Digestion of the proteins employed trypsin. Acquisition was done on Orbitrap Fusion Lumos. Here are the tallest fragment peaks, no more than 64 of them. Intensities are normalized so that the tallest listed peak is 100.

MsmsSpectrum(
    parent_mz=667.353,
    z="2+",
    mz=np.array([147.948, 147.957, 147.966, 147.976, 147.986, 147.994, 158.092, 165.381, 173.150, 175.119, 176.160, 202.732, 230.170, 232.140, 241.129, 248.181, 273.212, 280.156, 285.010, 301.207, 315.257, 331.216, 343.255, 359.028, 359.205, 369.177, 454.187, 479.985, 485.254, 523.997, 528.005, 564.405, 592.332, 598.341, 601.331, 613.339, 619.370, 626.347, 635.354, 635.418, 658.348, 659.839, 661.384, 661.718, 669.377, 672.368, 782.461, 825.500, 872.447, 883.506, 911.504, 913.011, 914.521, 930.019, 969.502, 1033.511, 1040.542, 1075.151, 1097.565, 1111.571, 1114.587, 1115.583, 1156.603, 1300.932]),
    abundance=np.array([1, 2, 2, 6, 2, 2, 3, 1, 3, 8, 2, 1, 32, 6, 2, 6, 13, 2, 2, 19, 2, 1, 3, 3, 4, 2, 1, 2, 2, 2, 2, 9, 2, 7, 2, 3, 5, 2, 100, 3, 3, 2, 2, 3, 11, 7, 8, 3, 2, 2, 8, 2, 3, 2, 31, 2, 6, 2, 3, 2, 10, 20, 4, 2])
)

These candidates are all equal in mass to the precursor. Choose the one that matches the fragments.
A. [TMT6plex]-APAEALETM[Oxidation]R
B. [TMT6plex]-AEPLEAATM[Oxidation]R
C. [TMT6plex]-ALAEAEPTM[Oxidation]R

A

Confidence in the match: secure
Explained peaks:
175.119 → y1
301.207 → b1
598.341 → b4
669.377 → b5
782.461 → b6
911.504 → b7
158.092 → y1-NH3
359.205 → y3-CH4SO
601.331 → y5-CH4SO
672.368 → y6-CH4SO
872.447 → y8-CH4SO
969.502 → y9-CH4SO
273.212 → a1
883.506 → a7
635.354 → precursor-CH4SO++
658.348 → precursor-H2O++
369.177 → int. PAEA
230.170 → intact tag